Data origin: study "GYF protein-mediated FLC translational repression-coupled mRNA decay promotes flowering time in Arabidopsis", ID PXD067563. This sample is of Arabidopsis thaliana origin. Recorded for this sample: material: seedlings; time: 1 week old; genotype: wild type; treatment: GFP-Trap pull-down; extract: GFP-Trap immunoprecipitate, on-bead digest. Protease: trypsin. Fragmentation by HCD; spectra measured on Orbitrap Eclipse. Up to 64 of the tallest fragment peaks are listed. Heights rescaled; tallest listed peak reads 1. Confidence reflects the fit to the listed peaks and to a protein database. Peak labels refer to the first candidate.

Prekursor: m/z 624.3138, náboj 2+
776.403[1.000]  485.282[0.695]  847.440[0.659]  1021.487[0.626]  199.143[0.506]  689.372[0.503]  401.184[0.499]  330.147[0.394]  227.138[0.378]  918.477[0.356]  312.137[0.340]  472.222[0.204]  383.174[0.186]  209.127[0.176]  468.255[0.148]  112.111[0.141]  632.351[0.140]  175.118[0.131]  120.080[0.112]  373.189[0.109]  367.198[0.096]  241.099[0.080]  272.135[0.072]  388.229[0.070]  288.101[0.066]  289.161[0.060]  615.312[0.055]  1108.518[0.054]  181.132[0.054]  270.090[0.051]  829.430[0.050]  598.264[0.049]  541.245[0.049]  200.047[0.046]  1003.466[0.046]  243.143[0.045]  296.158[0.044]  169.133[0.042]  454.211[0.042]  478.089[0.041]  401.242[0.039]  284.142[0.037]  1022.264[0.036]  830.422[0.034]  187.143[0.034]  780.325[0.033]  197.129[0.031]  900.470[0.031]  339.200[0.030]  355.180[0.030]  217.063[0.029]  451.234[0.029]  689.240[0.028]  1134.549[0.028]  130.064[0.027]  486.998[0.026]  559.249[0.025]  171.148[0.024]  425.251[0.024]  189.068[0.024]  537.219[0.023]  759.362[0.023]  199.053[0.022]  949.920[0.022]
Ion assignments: 175.12: y1 | 289.16: y2 | 689.37: y5 | 776.40: y6 | 847.44: y7 | 401.18: b3 | 472.22: b4 | 559.25: b5 | 272.14: y2-17 | 485.28: y4-18 | 829.43: y7-18 | 383.17: b3-18 | 454.21: b4-18 | 541.25: b5-18 | 373.19: a3 | 615.31: precursor-18^2
ID: (ac)-MVQASWTLNR
How sure: 75%
Neutral mass: 1246.613 Da